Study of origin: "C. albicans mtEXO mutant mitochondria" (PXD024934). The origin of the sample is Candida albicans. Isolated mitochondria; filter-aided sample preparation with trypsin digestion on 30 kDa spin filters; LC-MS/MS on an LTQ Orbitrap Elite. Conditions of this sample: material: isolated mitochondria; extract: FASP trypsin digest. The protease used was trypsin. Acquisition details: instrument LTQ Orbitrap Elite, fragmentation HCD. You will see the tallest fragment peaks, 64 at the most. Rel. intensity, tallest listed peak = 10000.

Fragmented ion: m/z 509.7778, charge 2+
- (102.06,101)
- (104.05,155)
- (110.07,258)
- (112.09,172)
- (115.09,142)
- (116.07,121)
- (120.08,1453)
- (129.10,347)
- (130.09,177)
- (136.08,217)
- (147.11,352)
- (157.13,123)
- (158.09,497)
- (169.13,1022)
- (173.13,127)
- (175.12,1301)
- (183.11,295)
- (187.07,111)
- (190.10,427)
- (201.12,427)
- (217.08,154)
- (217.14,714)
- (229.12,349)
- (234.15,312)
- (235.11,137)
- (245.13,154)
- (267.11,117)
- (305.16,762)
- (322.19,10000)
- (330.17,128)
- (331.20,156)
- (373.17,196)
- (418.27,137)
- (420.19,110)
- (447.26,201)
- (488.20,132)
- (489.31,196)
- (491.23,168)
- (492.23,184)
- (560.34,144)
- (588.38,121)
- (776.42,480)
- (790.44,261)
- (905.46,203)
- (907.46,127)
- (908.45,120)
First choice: LDSDVAIASK, 0.90
Modified residues: none; Theoretical neutral mass: 1017.5342 Da; Mass error: +6.7 ppm; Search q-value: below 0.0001; Source protein: Altered inheritance of mitochondria protein 9, mitochondrial (AIM9, Q5A922); Position in protein: 166-175; Species: Candida albicans; Stretches of unproven order: S3-D4, I7-A8
Explained peaks: 129.10 = y_1-H2O, 130.09 = y_1-NH3, 147.11 = y_1, 201.12 = a_2, 229.12 = b_2, 234.15 = y_2, 418.27 = y_4, 489.31 = y_5, 588.38 = y_6, 790.44 = y_8, 905.46 = y_9